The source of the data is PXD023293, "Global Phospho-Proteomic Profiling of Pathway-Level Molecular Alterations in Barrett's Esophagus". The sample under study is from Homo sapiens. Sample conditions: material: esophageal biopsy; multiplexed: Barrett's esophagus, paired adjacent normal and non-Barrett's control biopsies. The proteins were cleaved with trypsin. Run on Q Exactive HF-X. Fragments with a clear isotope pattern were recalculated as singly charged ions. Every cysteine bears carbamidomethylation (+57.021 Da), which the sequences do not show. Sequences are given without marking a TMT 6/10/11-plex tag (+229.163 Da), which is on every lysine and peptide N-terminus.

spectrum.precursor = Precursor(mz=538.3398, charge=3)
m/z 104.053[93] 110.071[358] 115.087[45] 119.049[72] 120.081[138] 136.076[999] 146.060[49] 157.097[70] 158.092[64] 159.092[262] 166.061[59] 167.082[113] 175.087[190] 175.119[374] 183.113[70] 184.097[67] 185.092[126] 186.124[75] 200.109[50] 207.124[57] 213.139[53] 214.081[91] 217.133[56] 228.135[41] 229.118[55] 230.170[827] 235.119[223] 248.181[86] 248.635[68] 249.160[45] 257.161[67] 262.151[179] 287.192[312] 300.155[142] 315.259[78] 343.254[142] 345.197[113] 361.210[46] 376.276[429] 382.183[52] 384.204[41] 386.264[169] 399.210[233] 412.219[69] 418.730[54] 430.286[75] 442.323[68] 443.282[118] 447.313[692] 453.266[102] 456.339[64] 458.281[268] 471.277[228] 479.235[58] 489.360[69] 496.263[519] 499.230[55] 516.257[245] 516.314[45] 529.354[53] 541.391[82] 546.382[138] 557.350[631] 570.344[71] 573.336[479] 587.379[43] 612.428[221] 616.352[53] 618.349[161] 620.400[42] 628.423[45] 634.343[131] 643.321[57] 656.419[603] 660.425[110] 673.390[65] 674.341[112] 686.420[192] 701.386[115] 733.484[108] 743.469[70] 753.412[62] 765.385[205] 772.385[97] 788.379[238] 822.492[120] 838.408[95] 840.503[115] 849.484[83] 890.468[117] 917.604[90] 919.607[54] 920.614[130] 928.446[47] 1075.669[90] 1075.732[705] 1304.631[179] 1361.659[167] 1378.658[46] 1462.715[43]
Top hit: DIVVPSLNVAK
Probability correct: 0.99
Mods: only the fixed ones
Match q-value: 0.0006
Precursor neutral mass: 1611.998 Da
Stretches of unproven order: P5-S6
Ions assigned: 376.28 [y1] | 447.31 [y2] | 546.38 [y3] | 660.43 [y4] | 345.20 [b1] | 458.28 [b2] | 557.35 [b3] | 656.42 [b4] | 840.50 [b6] | 822.49 [b6-H2O] | 430.29 [a2] | 529.35 [a3] | 628.42 [a4] | 412.22 [PSLN internal] | 230.17 [whole tag]